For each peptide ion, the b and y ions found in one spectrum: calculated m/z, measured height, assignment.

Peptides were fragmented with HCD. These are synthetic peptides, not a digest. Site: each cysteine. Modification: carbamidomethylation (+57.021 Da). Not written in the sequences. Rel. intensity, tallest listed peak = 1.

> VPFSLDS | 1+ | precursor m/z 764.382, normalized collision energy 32
(197.1284; 1.000)(b2)  (221.0768; 0.210)(y2)  (344.1969; 0.460)(b3)  (431.2289; 0.670)(b4)
(544.3130; 0.230)(b5)  (659.3399; 0.480)(b6)  (665.3141; 0.900)(y6)

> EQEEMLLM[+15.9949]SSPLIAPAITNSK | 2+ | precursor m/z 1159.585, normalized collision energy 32
(147.1128; 0.010)(y1)  (234.1448; 0.050)(y2)  (258.1085; 0.080)(b2)  (348.1878; 0.100)(y3)
(387.1510; 0.080)(b3)  (449.2354; 0.330)(y4)  (516.1936; 0.090)(b4)  (562.3195; 0.110)(y5)
(633.3566; 0.030)(y6)  (647.2341; 0.090)(b5)  (730.4094; 1.000)(y7)  (760.3182; 0.130)(b6)
(801.4465; 0.650)(y8)  (873.4022; 0.070)(b7)  (914.5306; 0.120)(y9)  (1020.4376; 0.040)(b8)
(1027.6146; 0.020)(y10)  (1124.6674; 0.360)(y11)  (1211.6995; 0.130)(y12)  (1298.7314; 0.160)(y13)
(1445.7668; 0.110)(y14)  (1558.8510; 0.060)(y15)  (1671.9349; 0.030)(y16)  (1802.9755; 0.010)(y17)

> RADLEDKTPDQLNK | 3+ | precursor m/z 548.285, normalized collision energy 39
(147.1128; 0.210)(y1)  (228.1455; 0.020)(b2)  (261.1557; 0.260)(y2)  (343.1725; 0.770)(b3)
(357.6927; 0.140)(y6^2)  (374.2398; 0.090)(y3)  (408.2165; 0.020)(y7^2)  (456.2565; 0.350)(b4)
(465.2380; 0.230)(b8^2)  (502.2984; 0.110)(y4)  (513.7643; 0.010)(b9^2)  (571.2778; 0.040)(b10^2)
(585.2991; 0.510)(b5)  (617.3253; 0.180)(y5)  (700.3260; 1.000)(b6)  (714.3781; 0.430)(y6)
(815.4258; 0.080)(y7)  (828.4210; 0.320)(b7)  (929.4687; 0.040)(b8)

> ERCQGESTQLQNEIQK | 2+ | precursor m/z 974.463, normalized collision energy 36
(147.1128; 0.414)(y1)  (275.1714; 0.843)(y2)  (286.1510; 0.257)(b2)  (388.2554; 0.428)(y3)
(446.1816; 0.186)(b3)  (517.2980; 0.214)(y4)  (538.7249; 0.229)(b9^2)  (574.2402; 0.257)(b4)
(595.2670; 0.200)(b10^2)  (631.3409; 0.286)(y5)  (659.2962; 0.114)(b11^2)  (716.3177; 0.086)(b12^2)
(759.3995; 0.071)(y6)  (760.3043; 0.543)(b6)  (780.8390; 0.214)(b13^2)  (847.3363; 0.286)(b7)
(872.4836; 0.100)(y7)  (948.3840; 0.371)(b8)  (1076.4425; 1.000)(b9)  (1189.5266; 0.757)(b10)
(1317.5852; 0.400)(b11)  (1431.6282; 0.229)(b12)  (1560.6707; 0.457)(b13)

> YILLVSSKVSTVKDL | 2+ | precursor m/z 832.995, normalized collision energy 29
(247.1288; 0.050)(y2)  (277.1547; 1.000)(b2)  (375.2238; 0.410)(y3)  (390.2387; 0.930)(b3)
(474.2922; 0.060)(y4)  (503.3228; 0.320)(b4)  (532.3033; 0.010)(y10^2)  (575.3399; 0.040)(y5)
(581.8375; 0.080)(y11^2)  (602.3912; 0.140)(b5)  (638.3796; 0.180)(y12^2)  (662.3719; 0.140)(y6)
(694.9216; 0.390)(y13^2)  (751.4636; 0.050)(y14^2)  (761.4404; 0.080)(y7)  (767.4480; 0.270)(b14^2)
(776.4553; 0.090)(b7)  (889.5353; 0.070)(y8)  (904.5502; 0.020)(b8)  (976.5673; 0.140)(y9)
(1003.6187; 0.090)(b9)  (1063.5994; 0.560)(y10)  (1090.6506; 0.040)(b10)  (1162.6677; 0.480)(y11)
(1191.6984; 0.040)(b11)  (1275.7518; 0.260)(y12)  (1290.7667; 0.100)(b12)  (1388.8359; 0.240)(y13)

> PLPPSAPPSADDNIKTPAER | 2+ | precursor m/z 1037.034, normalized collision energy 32
(175.1190; 0.040)(y1)  (211.1441; 0.040)(b2)  (308.1969; 0.020)(b3)  (472.2514; 0.060)(y4)
(563.3188; 0.050)(b6)  (573.2991; 0.030)(y5)  (755.8784; 0.220)(y14^2)  (791.3970; 0.030)(y15^2)
(834.9130; 0.030)(y16^2)  (883.4394; 0.060)(y17^2)  (928.5211; 0.040)(y8)  (931.9658; 1.000)(y18^2)
(1043.5480; 0.040)(y9)  (1316.6440; 0.020)(y12)  (1413.6969; 0.050)(y13)  (1510.7496; 0.150)(y14)
(1581.7867; 0.030)(y15)  (1765.8715; 0.040)(y17)

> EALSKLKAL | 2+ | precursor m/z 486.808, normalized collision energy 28
(132.1019; 0.310)(y1)  (201.0870; 0.620)(b2)  (203.1390; 0.530)(y2)  (314.1711; 0.100)(b3)
(330.2262; 0.200)(y6^2)  (331.2340; 0.250)(y3)  (386.7682; 0.570)(y7^2)  (401.2031; 0.050)(b4)
(421.2607; 0.360)(b8^2)  (422.2867; 0.350)(y8^2)  (444.3181; 0.210)(y4)  (529.2980; 0.030)(b5)
(572.4130; 0.290)(y5)  (642.3821; 0.170)(b6)  (659.4450; 1.000)(y6)  (770.4771; 0.100)(b7)
(772.5291; 0.590)(y7)  (841.5142; 0.140)(b8)  (843.5662; 0.070)(y8)

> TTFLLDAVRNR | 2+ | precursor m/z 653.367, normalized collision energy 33
(175.1190; 0.260)(y1)  (203.1026; 0.240)(b2)  (289.1619; 0.100)(y2)  (308.1879; 1.000)(y5^2)
(350.1711; 0.350)(b3)  (365.7014; 0.070)(y6^2)  (422.2434; 0.080)(y7^2)  (463.2551; 0.200)(b4)
(478.7854; 0.170)(y8^2)  (544.3314; 0.060)(y4)  (552.3196; 0.440)(y9^2)  (576.3392; 0.050)(b5)
(602.8435; 0.200)(y10^2)  (615.3685; 0.450)(y5)  (691.3661; 0.090)(b6)  (730.3954; 0.250)(y6)
(843.4796; 0.220)(y7)  (956.5636; 0.080)(y8)  (1017.5728; 0.060)(b9)  (1131.6157; 0.100)(b10)

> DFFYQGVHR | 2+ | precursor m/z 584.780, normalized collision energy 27
(175.1190; 0.160)(y1)  (263.1026; 0.730)(b2)  (298.6668; 0.030)(y5^2)  (312.1779; 0.210)(y2)
(380.1985; 0.180)(y6^2)  (410.1711; 0.410)(b3)  (411.2463; 0.060)(y3)  (453.7327; 0.700)(y7^2)
(468.2677; 0.570)(y4)  (527.2668; 0.170)(y8^2)  (573.2344; 0.050)(b4)  (596.3263; 0.690)(y5)
(758.3144; 0.020)(b6)  (759.3896; 1.000)(y6)  (906.4581; 0.640)(y7)  (994.4418; 0.050)(b8)

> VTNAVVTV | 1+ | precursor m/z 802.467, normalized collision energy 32
(201.1234; 0.220)(b2)  (219.1339; 0.060)(y2)  (315.1663; 0.450)(b3)  (386.2034; 1.000)(b4)
(485.2718; 0.330)(b5)  (584.3402; 0.070)(b6)  (685.3879; 0.020)(b7)